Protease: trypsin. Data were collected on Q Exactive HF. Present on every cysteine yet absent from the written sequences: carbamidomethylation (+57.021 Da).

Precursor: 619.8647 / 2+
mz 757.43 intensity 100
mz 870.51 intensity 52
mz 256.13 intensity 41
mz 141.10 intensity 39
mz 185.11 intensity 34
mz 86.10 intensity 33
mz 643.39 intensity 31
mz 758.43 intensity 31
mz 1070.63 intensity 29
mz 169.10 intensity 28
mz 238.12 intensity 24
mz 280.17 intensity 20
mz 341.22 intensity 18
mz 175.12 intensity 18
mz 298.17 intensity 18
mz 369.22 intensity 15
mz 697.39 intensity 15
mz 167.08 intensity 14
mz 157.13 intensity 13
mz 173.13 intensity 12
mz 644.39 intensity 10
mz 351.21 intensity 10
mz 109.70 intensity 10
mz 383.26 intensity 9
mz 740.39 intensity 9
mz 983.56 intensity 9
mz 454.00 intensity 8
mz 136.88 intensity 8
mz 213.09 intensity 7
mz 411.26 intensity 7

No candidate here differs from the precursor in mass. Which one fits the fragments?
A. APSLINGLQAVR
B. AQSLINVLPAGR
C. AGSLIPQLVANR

Answer: A, APSLINGLQAVR. Matched fragment ions of the b and y series: 8 for A, 1 for B and 1 for C.

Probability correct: 99%
Peak labels: imm. L/I = 86.10 | a2 = 141.10 | b2 = 169.10 | y1 = 175.12 | b3-H2O = 238.12 | b3 = 256.13 | internal PSL-H2O = 280.17 | internal PSL = 298.17 | b4-H2O = 351.21 | b4 = 369.22 | internal PSLI = 411.26 | y6 = 643.39 | y7-NH3 = 740.39 | y7 = 757.43 | y8 = 870.51 | y10 = 1070.63